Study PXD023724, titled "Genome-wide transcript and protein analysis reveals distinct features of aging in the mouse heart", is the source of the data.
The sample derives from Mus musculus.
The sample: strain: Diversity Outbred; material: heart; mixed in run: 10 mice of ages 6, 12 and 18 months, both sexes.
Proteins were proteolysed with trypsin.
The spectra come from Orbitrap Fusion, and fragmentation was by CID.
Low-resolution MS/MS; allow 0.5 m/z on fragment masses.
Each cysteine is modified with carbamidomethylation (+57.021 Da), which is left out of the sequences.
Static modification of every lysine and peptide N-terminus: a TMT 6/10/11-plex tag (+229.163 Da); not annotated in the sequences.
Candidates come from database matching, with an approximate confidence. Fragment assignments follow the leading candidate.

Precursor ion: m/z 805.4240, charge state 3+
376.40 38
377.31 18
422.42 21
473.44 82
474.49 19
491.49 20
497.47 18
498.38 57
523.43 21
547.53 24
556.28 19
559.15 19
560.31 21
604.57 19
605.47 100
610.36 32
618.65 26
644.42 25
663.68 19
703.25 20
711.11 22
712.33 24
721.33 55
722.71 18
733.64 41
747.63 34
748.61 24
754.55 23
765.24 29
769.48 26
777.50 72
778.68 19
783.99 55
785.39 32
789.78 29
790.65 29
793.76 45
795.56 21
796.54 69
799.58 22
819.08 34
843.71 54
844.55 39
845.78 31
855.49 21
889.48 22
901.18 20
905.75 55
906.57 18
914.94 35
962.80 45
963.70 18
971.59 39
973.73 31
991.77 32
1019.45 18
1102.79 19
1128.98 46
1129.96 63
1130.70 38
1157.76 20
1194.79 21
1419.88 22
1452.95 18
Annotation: none made
Best candidate: not identified